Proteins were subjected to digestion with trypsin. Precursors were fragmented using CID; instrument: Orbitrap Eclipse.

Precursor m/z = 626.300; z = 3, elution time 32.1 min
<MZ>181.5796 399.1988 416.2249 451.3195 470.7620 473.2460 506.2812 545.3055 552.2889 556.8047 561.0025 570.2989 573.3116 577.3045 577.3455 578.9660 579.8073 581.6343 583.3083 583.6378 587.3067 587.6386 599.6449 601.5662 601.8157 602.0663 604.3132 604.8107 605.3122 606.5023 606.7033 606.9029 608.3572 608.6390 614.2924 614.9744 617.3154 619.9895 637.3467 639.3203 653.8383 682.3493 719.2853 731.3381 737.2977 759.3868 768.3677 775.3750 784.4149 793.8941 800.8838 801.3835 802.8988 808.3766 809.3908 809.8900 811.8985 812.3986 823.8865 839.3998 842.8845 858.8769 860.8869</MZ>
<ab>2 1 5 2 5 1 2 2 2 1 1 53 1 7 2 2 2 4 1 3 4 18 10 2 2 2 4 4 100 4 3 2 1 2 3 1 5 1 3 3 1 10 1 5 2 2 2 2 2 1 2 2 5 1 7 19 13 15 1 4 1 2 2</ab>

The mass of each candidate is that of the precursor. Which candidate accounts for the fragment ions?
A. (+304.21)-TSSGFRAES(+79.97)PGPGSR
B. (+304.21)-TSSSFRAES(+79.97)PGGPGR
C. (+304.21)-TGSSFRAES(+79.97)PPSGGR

A

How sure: almost certain, 99%
Peak identities: y4 (416.22), y5 (473.25), y6 (570.30), y7 (737.30), b4 (637.35), b5 (784.41), b6++ (470.76), b7++ (506.28), b11++ (731.34), b13++ (808.38), y4-NH3 (399.20), y6-H2O (552.29), y7-H3PO4 (639.32), y7-H2O (719.29), y8-H3PO4 (768.37), y9-H3PO4 (839.40), b9-H3PO4++ (605.31), b10-H3PO4++ (653.84), b11-H3PO4++ (682.35), b13-H3PO4++ (759.39), b14-H3PO4++ (802.90), b14-H2O++ (842.88)